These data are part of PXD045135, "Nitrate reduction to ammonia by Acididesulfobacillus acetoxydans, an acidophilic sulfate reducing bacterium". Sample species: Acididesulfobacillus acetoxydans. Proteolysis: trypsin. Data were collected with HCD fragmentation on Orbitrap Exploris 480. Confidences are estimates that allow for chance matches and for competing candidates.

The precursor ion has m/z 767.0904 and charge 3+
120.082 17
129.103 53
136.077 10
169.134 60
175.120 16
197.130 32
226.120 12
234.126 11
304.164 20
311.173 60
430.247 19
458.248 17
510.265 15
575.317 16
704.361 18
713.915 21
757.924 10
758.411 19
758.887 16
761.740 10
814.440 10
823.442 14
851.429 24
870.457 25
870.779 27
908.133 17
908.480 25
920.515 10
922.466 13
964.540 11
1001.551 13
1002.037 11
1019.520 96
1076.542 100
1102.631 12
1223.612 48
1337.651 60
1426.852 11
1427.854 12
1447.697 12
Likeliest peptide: AATESLVNSPAGVQILTWWKK, 0.60
Neutral mass: 2298.249 Da
Fragment assignments: y1-H2O at 129.103, b3-H2O at 226.120, y12 2+ at 713.915, y14 2+ at 814.440, y16 2+ at 920.515, y8 at 1102.631